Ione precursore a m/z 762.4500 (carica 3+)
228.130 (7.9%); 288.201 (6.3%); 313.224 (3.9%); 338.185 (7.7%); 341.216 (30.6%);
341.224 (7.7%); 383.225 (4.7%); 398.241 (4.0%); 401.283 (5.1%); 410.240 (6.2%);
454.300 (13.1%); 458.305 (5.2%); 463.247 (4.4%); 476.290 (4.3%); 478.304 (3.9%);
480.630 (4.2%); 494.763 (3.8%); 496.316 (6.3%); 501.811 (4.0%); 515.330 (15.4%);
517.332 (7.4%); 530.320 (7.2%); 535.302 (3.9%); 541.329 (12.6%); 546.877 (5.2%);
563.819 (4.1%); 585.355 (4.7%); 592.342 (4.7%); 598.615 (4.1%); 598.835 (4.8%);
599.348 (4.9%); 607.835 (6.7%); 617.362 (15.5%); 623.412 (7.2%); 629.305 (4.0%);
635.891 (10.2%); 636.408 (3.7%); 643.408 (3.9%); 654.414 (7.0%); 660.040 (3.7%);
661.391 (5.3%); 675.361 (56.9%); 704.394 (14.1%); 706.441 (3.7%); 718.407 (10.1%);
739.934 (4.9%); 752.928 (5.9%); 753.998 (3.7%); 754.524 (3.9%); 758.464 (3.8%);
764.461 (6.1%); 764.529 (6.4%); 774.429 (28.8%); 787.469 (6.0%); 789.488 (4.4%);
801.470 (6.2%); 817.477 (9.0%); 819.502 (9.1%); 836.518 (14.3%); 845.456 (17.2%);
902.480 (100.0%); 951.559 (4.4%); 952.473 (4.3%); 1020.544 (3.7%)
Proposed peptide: NLLLSLTVFGVILGAVC(+57.02)GGLLR - almost certain
Mods: carbamidomethylation on C17
Formula: C105H181N27O27S
Share of listed intensity explained: 55%
Observed mass: 2284.328 Da
Fragment assignments: 902.480 y9, 675.361 y6, 341.216 b3, 774.429 y7, 845.456 y8, 515.330 y5, 836.518 b8-H2O, 454.300 b4, 541.329 b5, 228.130 b2, 338.185 y6++, 654.414 b6, 288.201 y2, 458.305 y4, 401.283 y3, 313.224 a3, 636.408 b6-H2O

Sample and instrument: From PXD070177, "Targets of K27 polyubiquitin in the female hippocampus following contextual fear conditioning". The sample under study is from Rattus norvegicus. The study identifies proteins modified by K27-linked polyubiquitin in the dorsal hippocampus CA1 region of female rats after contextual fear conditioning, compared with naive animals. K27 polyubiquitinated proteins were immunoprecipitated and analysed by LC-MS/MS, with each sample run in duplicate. Sample conditions: strain: Sprague-Dawley; material: dorsal hippocampus CA1; extract: K27 polyubiquitin immunoprecipitation; sex: female. Protease used: trypsin. For these measurements the instrument was Bruker Daltonics timsTOF series.